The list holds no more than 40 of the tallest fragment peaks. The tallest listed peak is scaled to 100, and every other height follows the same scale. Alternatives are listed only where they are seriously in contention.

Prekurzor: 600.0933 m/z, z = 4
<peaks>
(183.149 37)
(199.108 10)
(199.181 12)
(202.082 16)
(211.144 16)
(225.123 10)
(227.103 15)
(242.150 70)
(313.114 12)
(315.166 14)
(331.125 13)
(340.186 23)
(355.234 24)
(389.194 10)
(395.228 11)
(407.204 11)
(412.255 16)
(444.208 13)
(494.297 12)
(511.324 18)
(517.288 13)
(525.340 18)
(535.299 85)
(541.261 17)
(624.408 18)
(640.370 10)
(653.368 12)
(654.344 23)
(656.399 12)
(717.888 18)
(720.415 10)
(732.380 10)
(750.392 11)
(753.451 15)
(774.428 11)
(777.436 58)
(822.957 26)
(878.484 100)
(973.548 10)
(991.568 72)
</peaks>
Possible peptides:
1. IQIIGVEPLESNILTGGKPGPHK 99%
Molecular formula: C108H181N29O32
Calculated mass: 2396.3427 Da
Mass error: +0.6 ppm
Share of listed intensity explained: 86%
Backbone bonds with an ion: 13 of 22
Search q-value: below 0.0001
Protein: Cysteine synthase (KK1_032004, A0A151RV53)
Position in protein: 257-279
Taxon: Cajanus cajan
Order taken from the database: I1-Q2, I4-G5, S11-I13, G17-K18, P19-K23
Peak labels:
<peaks>
(183.149 37) [internal PL-CO]
(199.108 10) [internal EP-CO]
(199.181 12) [?]
(202.082 16) [internal SN]
(211.144 16) [internal PL]
(225.123 10) [b2-NH3]
(227.103 15) [internal EP]
(242.150 70) [b2]
(313.114 12) [internal ESN-H2O]
(315.166 14) [internal SNI]
(331.125 13) [internal ESN]
(340.186 23) [internal EPL]
(355.234 24) [b3]
(389.194 10) [internal PGPH]
(395.228 11) [?]
(407.204 11) [?]
(412.255 16) [internal QIIG]
(444.208 13) [internal LESN]
(494.297 12) [?]
(511.324 18) [?]
(517.288 13) [?]
(525.340 18) [b5]
(535.299 85) [y5]
(541.261 17) [internal PLESN]
(624.408 18) [b6]
(640.370 10) [?]
(653.368 12) [y13^2]
(654.344 23) [internal PLESNI]
(656.399 12) [?]
(717.888 18) [y14^2]
(720.415 10) [y7]
(732.380 10) [?]
(750.392 11) [?]
(753.451 15) [b7]
(774.428 11) [y15^2]
(777.436 58) [y8]
(822.957 26) [y16^2]
(878.484 100) [y9]
(973.548 10) [?]
(991.568 72) [y10]
</peaks>

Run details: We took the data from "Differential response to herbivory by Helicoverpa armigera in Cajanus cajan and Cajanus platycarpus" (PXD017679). The sample analysed here came from Cajanus cajan. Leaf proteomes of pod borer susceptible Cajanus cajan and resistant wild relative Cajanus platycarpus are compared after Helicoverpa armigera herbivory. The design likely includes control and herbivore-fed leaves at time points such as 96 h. Cleavage enzyme: trypsin. Recorded on Q Exactive HF.